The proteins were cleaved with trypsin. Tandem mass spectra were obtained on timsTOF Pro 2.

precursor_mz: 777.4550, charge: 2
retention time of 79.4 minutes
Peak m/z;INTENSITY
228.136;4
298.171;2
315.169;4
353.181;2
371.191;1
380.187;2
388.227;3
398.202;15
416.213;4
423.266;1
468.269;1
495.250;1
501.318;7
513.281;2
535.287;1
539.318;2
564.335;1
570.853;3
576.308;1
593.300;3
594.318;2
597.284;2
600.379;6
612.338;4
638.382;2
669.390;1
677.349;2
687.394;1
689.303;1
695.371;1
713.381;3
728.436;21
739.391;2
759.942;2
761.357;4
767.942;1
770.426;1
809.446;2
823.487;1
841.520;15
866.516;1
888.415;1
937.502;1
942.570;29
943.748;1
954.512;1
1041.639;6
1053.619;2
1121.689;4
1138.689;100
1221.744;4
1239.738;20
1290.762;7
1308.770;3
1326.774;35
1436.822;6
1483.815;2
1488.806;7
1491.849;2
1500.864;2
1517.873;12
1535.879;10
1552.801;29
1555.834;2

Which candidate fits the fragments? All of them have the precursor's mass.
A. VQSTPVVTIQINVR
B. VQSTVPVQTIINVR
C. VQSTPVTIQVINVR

C, i.e. VQSTPVTIQVINVR. Count the b and y ions that match: 11 for A, 10 for B and 16 for C.

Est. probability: 0.99
Marked peaks:
- 228.136: b2
- 315.169: b3
- 388.227: y3
- 398.202: b4-H2O
- 416.213: b4
- 495.250: b5-H2O
- 501.318: y4
- 539.318: int. PVTIQ
- 594.318: b6-H2O
- 600.379: y5
- 612.338: b6
- 638.382: int. PVTIQV
- 695.371: b7-H2O
- 713.381: b7
- 728.436: y6
- 809.446: b8-NH3
- 841.520: y7
- 937.502: b9-NH3
- 942.570: y8
- 954.512: b9
- 1041.639: y9
- 1121.689: y10-NH3
- 1138.689: y10
- 1221.744: y11-H2O
- 1239.738: y11
- 1308.770: y12-H2O
- 1326.774: y12
- 1436.822: y13-H2O